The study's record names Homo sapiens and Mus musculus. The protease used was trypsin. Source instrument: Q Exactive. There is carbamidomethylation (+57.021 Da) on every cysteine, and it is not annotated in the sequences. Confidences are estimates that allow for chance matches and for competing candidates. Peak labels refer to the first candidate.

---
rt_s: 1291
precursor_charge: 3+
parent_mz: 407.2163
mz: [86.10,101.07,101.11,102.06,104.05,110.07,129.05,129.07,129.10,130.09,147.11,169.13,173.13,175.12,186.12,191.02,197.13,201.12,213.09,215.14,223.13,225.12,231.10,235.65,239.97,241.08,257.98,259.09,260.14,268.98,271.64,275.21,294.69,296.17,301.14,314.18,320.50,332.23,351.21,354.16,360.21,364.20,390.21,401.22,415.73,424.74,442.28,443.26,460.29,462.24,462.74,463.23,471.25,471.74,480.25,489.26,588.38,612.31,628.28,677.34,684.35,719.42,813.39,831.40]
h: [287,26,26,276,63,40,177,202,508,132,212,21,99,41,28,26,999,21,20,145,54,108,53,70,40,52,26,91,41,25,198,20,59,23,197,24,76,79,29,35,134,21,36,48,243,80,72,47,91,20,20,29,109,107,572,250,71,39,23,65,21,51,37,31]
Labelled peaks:
147.11: y1
275.21: y2
332.23: y3
460.29: y4
588.38: y5
294.69: y5 2+
719.42: y6
360.21: y6 2+
424.74: y7 2+
489.26: y8 2+
364.20: y9 3+
129.10: y1-H2O
130.09: y1-NH3
442.28: y4-H2O
443.26: y4-NH3
415.73: y7-H2O 2+
480.25: y8-H2O 2+
225.12: b2-H2O
354.16: b3-H2O
102.06: a1
215.14: a2
401.22: parent-H2O 3+
186.12: internal GK
231.10: internal EE-CO
241.08: internal EE-H2O
259.09: internal EE
260.14: internal MK
314.18: internal KQG
86.10: imm(L/I)
101.07: imm(Q)
101.11: imm(K)
104.05: imm(M)
Best match: EIEEMKQGKK [very strong, 99%]
PTMs: none | Chemical formula: C51H90N14O18S | Precursor mass error: -0.6 ppm | Share of listed intensity explained: 57% | Bond coverage: 9 of 9 | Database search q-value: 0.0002